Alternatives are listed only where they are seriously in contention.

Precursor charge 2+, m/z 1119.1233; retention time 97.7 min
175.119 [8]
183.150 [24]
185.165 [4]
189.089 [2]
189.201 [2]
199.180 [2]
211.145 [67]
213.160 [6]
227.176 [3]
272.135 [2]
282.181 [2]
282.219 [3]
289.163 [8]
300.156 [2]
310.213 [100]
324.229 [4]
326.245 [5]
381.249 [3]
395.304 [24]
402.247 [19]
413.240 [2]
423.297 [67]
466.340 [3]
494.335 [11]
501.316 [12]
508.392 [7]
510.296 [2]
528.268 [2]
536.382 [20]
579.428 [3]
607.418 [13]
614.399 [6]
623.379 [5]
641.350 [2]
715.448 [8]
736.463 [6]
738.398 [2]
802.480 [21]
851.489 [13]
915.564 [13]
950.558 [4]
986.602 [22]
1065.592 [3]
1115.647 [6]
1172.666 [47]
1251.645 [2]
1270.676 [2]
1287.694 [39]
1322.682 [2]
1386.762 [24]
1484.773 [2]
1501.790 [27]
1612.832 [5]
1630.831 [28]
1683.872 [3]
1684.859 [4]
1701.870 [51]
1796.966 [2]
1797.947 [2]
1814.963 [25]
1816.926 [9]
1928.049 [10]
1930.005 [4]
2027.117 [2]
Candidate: PLVIIAEDVDGEALSTLVLNR
Match confidence: very strong, 99%
PTMs: none
Chemical formula: C99H169N25O33
Theoretical neutral mass: 2236.2315 Da
Precursor error: +0.3 ppm
Matched intensity: 92%
Species: Homo sapiens
Order taken from the database: P1-L2
Interpreted peaks:
mz,ion
175.119,y(1)
183.150,a(2)
185.165,int. LV-CO
189.089,int. ST
199.180,int. II-CO
211.145,b(2)
213.160,int. LV
227.176,int. II
272.135,y(2)-NH3
282.219,a(3)
289.163,y(2)
310.213,b(3)
326.245,int. LVI
395.304,a(4)
402.247,y(3)
423.297,b(4)
501.316,y(4)
536.382,b(5)
579.428,a(6)
607.418,b(6)
614.399,y(5)
715.448,y(6)
736.463,b(7)
802.480,y(7)
851.489,b(8)
915.564,y(8)
950.558,b(9)
986.602,y(9)
1065.592,b(10)
1115.647,y(10)
1172.666,y(11)
1251.645,b(12)
1270.676,y(12)-NH3
1287.694,y(12)
1322.682,b(13)
1386.762,y(13)
1484.773,y(14)-NH3
1501.790,y(14)
1612.832,y(15)-H2O
1630.831,y(15)
1683.872,y(16)-H2O
1701.870,y(16)
1814.963,y(17)
1928.049,y(18)
2027.117,y(19)

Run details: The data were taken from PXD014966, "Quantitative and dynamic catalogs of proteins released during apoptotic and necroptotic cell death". Source species: Homo sapiens. Sample details: time: 7 h; method: label-free. Enzymatic digestion was performed using trypsin. The peptide ions were fragmented by HCD.